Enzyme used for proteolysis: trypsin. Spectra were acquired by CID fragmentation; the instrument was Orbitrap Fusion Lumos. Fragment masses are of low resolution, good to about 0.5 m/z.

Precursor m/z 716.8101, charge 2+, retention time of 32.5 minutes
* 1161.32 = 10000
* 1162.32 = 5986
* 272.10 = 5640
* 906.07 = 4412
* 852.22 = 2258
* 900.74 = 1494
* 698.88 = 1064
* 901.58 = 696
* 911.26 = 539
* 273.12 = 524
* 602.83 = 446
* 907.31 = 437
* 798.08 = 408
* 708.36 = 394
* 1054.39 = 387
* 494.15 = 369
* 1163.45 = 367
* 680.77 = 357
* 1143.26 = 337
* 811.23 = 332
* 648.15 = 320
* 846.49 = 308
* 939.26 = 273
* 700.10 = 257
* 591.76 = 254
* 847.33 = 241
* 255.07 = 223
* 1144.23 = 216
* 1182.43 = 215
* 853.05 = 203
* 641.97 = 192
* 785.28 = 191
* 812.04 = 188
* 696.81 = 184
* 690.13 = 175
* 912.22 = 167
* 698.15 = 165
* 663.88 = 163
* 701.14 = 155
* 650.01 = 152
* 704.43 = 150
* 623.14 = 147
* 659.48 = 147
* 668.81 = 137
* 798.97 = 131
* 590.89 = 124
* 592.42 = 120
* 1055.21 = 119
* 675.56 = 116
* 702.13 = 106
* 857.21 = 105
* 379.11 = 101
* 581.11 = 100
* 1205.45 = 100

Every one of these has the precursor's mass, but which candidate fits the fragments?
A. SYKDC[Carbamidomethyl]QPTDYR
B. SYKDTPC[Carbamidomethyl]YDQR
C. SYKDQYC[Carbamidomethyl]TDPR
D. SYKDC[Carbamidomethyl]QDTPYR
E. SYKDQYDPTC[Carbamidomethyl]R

Option C: SYKDQYC[Carbamidomethyl]TDPR. Looking at matched b and y ions, we get 6 for A, 8 for B, 12 for C, 6 for D and 10 for E.

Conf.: 99%
Fragment assignments:
m/z 272.10: y2
m/z 648.15: y5
m/z 811.23: y6
m/z 939.26: y7
m/z 1054.39: y8
m/z 1182.43: y9
m/z 591.76: y9^2
m/z 494.15: b4
m/z 785.28: b6
m/z 1161.32: b9
m/z 255.07: y2-NH3
m/z 1143.26: b9-H2O
m/z 812.04: y6 M+1
m/z 1055.21: y8 M+1
m/z 1162.32: b9 M+1